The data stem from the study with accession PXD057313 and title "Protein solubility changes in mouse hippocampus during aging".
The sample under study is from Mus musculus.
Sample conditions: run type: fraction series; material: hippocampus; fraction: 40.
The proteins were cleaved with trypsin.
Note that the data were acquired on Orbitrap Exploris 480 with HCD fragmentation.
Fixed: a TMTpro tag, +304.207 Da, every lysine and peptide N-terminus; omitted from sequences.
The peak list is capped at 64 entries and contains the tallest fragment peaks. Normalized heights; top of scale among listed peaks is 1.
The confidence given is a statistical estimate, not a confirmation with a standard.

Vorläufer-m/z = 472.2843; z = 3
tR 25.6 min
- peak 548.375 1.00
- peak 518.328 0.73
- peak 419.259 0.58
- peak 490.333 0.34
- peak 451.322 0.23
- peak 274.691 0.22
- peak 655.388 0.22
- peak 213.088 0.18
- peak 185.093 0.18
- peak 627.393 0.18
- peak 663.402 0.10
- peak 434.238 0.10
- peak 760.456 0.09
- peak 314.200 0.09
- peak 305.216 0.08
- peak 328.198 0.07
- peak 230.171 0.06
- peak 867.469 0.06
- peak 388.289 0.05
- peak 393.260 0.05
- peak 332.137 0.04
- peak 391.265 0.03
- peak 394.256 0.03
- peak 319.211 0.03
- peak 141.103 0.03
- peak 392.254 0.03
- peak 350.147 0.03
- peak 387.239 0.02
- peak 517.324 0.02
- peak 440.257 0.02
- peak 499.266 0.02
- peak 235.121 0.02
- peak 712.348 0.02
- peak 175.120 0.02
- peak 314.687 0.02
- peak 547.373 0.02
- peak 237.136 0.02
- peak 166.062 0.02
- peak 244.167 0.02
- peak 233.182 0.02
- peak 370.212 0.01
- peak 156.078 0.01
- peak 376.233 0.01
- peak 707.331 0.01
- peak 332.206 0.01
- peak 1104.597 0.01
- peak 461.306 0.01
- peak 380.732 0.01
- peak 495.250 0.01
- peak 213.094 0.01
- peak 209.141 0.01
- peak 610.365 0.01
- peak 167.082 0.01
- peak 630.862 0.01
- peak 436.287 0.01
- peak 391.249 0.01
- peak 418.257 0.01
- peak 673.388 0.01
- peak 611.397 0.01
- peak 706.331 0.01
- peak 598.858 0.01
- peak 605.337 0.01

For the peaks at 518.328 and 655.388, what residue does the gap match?
Peak-to-peak difference 137.060; matches histidine (H), residue mass 137.059.

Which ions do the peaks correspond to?
* 548.375 = y2+
* 518.328 = b2+
* 419.259 = b1+
* 490.333 = a2+
* 451.322 = y1+
* 274.691 = y2++
* 655.388 = b3+
* 213.088 = int PD
* 185.093 = int PD-CO
* 627.393 = a3+
* 663.402 = y3+
* 434.238 = b5++
* 760.456 = y4+
* 305.216 = tag ion
* 328.198 = b3++
* 867.469 = b5+
* 391.265 = a1+
* 350.147 = int HPD
* 440.257 = y5-H2O++
* 235.121 = int HP
* 237.136 = int VH
* 332.206 = y3++
* 380.732 = y4++
* 209.141 = int VH-CO

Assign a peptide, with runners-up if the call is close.
NVHPDPK
Estimated confidence: 98%
Alternative assignments: none

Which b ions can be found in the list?
b1, b2, b3 and b5.

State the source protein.
G-protein coupled receptor-associated protein LMBRD2 (Lmbrd2, Q8C561), residues 615 to 621.

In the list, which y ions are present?
y1, y2, y3 and y4.

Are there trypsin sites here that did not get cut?
Missed cleavages: none.